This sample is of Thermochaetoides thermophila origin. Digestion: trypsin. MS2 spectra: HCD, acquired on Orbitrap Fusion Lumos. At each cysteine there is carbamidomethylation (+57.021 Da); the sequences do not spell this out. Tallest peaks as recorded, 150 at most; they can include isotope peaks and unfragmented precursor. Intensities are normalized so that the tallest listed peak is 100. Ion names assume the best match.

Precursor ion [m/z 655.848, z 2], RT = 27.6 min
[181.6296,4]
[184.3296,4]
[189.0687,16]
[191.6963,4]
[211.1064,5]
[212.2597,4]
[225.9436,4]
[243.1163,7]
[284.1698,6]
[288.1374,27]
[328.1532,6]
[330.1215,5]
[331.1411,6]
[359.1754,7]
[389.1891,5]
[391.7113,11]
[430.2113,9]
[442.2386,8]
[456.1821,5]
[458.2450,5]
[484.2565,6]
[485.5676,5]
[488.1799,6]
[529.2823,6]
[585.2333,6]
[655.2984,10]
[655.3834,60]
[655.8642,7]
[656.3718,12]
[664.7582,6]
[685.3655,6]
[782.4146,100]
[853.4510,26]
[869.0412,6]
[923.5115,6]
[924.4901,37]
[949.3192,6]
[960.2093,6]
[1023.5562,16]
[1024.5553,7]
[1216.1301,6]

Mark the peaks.
284.1698 y2; 442.2386 y4; 685.3655 y7; 782.4146 y8; 391.7113 y8 2+; 853.4510 y9; 924.4901 y10; 1023.5562 y11; 189.0687 b2; 288.1374 b3; 458.2450 b5; 529.2823 b6; 1024.5553 y11 isotope

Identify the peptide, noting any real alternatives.
GMVVAAPGSVSAHK
Match confidence: secure

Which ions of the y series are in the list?
y2, y4, y7, y8, y9, y10 and y11.

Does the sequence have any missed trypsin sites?
It has none.

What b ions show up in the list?
b2, b3, b5 and b6.

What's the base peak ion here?
That peak, m/z 782.4146, is y8: the last 8 residues (PGSVSAHK), charge 1+.